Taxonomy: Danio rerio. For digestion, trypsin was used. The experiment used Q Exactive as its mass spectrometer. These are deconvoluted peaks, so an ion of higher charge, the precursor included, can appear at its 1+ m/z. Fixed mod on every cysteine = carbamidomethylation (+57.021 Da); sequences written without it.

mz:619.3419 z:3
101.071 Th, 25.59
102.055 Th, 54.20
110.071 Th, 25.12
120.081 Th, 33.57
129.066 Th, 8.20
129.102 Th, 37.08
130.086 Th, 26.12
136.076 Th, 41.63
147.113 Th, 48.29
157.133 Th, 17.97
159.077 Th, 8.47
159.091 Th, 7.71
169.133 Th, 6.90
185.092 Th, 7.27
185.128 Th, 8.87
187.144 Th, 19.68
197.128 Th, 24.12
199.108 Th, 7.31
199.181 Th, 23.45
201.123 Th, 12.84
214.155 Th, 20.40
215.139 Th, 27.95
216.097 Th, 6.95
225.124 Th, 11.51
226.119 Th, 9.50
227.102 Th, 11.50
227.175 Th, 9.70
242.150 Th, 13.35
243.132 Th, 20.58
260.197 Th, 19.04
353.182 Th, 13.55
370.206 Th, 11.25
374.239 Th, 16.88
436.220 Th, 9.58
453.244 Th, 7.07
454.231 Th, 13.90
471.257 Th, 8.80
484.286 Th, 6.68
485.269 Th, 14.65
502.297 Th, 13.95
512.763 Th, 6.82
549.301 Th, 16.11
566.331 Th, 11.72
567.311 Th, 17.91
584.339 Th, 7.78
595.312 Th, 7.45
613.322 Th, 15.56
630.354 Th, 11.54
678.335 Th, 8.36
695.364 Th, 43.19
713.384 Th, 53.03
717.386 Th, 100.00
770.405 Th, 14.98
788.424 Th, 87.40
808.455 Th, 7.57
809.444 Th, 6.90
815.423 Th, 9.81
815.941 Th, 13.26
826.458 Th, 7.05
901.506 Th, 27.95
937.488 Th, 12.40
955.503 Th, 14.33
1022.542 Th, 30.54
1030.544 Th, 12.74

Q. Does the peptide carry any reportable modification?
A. No, none to report.

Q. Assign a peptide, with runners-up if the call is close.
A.
1) QIQTLEIELASQQNLK (very strong)

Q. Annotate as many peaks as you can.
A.
a1	101.071
immonium E	102.055
y1-H2O	129.102
y1-NH3	130.086
y1	147.113
internal-LA-CO	157.133
internal-AS	159.077
internal-LA	185.128
internal-TL-CO	187.144
internal-TL-H2O	197.128
a2	214.155
internal-TL	215.139
internal-SQ	216.097
b2-NH3	225.124
b2	242.150
internal-LE	243.132
y2	260.197
b3-NH3	353.182
b3	370.206
y3	374.239
b4-H2O	453.244
b4-NH3	454.231
b4	471.257
y4-H2O	484.286
y4-NH3	485.269
y4	502.297
b5-H2O	566.331
b5-NH3	567.311
b5	584.339
y5-NH3	613.322
y5	630.354
b6-H2O	695.364
b6	713.384
y6	717.386
y7-H2O	770.405
y7	788.424
b7-H2O	808.455
b7-NH3	809.444
b7	826.458
y8	901.506
b8-H2O	937.488
b8	955.503
y9	1030.544

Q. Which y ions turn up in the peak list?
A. y1, y2, y3, y4, y5, y6, y7, y8 and y9.

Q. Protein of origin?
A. Keratin, type I cytoskeletal 18b (krt18b, Q6PHE4), residues 310 to 325.

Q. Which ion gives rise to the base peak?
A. The annotation at m/z 717.386 is y6, which stands for the last 6 residues (SQQNLK), charge 1+.

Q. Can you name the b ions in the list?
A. b2, b3, b4, b5, b6, b7 and b8.